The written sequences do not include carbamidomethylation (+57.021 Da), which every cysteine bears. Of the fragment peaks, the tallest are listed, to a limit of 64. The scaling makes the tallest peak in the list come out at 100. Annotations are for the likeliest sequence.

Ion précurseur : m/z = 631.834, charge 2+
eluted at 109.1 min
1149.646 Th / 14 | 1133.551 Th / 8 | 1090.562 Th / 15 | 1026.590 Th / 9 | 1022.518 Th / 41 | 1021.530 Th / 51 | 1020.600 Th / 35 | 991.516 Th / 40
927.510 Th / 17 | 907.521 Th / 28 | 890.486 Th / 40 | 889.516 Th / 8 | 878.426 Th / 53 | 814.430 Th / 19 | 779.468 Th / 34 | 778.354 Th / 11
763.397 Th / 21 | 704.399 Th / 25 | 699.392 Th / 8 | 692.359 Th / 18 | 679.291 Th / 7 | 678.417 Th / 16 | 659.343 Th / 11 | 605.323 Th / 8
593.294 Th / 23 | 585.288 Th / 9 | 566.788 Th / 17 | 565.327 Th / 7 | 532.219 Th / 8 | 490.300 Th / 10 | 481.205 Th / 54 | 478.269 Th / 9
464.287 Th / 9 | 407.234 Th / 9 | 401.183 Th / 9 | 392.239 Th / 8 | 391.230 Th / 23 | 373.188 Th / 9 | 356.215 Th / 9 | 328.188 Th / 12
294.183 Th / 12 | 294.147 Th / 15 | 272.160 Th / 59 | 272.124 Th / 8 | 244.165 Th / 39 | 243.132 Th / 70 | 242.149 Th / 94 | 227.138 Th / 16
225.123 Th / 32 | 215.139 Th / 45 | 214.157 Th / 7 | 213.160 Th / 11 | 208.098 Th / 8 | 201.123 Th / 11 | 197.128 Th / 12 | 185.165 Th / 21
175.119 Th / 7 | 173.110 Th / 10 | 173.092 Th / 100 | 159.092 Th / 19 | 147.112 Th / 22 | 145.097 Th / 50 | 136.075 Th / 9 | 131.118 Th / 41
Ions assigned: 145.097 is a2 | 147.112 is y1 | 173.092 is b2 | 244.165 is a3 | 272.160 is b3 | 294.147 is y2 | 328.188 is internal-VLD | 407.234 is y3 | 478.269 is y4 | 593.294 is y5 | 692.359 is y6 | 763.397 is y7 | 814.430 is y8-CH4SO | 878.426 is y8 | 927.510 is y9-CH4SO | 991.516 is y9
Sequence: TAVLDAVDALM[+15.9949]K, probability 0.99
Modifications: oxidation on M11
Elemental formula: C54H95N13O19S
Calculated mass: 1261.6588 Da
Intensity explained: 34%
Bond coverage: 10 of 11
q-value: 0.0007
Precursor neutral mass: 1261.653 Da
Residues whose order the peaks leave open: T1-A2
Further peaks fit a co-eluting peptide: IEIQTLTGLFK (2+), giving 243.132 is b2 | 356.215 is b3 | 464.287 is y4 | 678.417 is y6 | 779.468 is y7 | 907.521 is y8 | 1020.600 is y9 | 1149.646 is y10

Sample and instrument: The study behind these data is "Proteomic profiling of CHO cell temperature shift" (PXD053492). Species sampled: Cricetulus griseus. Sample details: strain: CHO-K1 (monoclonal antibody producing); material: cells; medium: SFM-II; treatment: 37 °C (no shift). Proteins were digested with trypsin. Spectra were acquired by HCD fragmentation; the instrument was Orbitrap Eclipse.